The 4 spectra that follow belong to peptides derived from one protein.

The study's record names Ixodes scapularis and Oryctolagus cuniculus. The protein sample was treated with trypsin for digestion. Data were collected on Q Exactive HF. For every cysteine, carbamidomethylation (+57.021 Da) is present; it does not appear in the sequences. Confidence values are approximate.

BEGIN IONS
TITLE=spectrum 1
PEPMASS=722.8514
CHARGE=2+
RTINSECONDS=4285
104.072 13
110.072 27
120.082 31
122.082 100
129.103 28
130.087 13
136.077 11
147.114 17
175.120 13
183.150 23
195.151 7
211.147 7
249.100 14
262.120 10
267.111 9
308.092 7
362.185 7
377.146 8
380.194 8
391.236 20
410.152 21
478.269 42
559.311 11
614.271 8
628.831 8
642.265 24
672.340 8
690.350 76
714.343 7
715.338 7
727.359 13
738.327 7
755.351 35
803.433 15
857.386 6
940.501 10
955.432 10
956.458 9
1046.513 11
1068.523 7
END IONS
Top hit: FNDQHIPDSPFK
Reliability: confident
Peak annotations: 147.114 -> y1, 391.236 -> y3, 478.269 -> y4, 690.350 -> y6, 803.433 -> y7, 940.501 -> y8, 262.120 -> b2, 377.146 -> b3, 642.265 -> b5, 755.351 -> b6, 129.103 -> y1-H2O, 130.087 -> y1-NH3, 672.340 -> y6-H2O, 738.327 -> b6-NH3, 614.271 -> a5, 727.359 -> a6, 714.343 -> p-NH3++, 183.150 -> internal-IP-CO, 211.147 -> internal-IP, 110.072 -> imm H, 120.082 -> imm F

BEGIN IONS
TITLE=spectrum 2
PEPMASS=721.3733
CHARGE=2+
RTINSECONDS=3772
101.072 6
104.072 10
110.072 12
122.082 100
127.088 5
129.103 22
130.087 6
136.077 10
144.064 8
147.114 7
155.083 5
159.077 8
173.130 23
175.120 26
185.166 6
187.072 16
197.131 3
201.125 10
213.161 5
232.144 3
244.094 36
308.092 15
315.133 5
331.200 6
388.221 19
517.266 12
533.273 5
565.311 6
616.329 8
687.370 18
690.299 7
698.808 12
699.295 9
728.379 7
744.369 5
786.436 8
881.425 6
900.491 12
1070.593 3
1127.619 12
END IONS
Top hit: DAGAGGLNVAVEGPSK
Reliability: confident
Peak annotations: 147.114 -> y1, 331.200 -> y3, 388.221 -> y4, 517.266 -> y5, 616.329 -> y6, 687.370 -> y7, 786.436 -> y8, 900.491 -> y9, 1070.593 -> y11, 1127.619 -> y12, 187.072 -> b2, 244.094 -> b3, 315.133 -> b4, 129.103 -> y1-H2O, 130.087 -> y1-NH3, 159.077 -> a2

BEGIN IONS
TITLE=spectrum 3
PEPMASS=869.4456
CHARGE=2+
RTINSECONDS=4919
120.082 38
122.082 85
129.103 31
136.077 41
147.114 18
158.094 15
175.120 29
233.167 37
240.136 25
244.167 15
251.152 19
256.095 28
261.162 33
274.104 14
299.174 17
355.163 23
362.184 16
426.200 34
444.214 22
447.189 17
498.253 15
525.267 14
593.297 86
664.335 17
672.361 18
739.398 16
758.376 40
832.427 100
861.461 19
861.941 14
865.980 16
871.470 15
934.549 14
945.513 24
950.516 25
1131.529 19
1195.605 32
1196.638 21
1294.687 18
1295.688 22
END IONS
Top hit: DGTVAVSYLPAAPGEYK
Reliability: confident
Peak annotations: 147.114 -> y1, 593.297 -> y5, 664.335 -> y6, 832.427 -> y8, 945.513 -> y9, 1195.605 -> y11, 1294.687 -> y12, 274.104 -> b3, 444.214 -> b5, 129.103 -> y1-H2O, 256.095 -> b3-H2O, 355.163 -> b4-H2O, 426.200 -> b5-H2O, 525.267 -> b6-H2O, 240.136 -> internal-PAA, 447.189 -> internal-PGEY, 136.077 -> imm Y, 1295.688 -> y12 M+1

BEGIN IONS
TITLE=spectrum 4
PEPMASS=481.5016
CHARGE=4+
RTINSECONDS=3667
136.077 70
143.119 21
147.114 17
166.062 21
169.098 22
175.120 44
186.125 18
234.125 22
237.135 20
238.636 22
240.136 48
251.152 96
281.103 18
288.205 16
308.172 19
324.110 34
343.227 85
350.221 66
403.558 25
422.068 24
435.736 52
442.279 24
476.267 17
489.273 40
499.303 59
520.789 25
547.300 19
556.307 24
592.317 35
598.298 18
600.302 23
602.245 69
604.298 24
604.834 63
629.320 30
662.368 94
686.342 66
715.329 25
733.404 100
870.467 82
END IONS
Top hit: IGKDDADPAAVHAYGPGLR
Reliability: confident
Peak annotations: 175.120 -> y1, 288.205 -> y2, 442.279 -> y4, 499.303 -> y5, 662.368 -> y6, 733.404 -> y7, 870.467 -> y8, 435.736 -> y8++, 520.789 -> y10++, 556.307 -> y11++, 604.834 -> y12++, 403.558 -> y12+++, 600.302 -> b6, 715.329 -> b7, 143.119 -> a2, 169.098 -> internal-PA, 186.125 -> internal-GK, 237.135 -> internal-VH, 240.136 -> internal-PAA, 308.172 -> internal-AVH, 476.267 -> internal-PAAVH, 547.300 -> internal-PAAVHA, 136.077 -> imm Y

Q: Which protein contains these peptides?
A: Uncharacterized protein (IscW_ISCW022060, B7QB85, Ixodes scapularis).

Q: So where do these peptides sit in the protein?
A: DAGAGGLNVAVEGPSK (83-98), DGTVAVSYLPAAPGEYK (108-124), FNDQHIPDSPFK (503-514), IGKDDADPAAVHAYGPGLR (611-629).

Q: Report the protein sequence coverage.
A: 8%, that is 64 of 834 residues.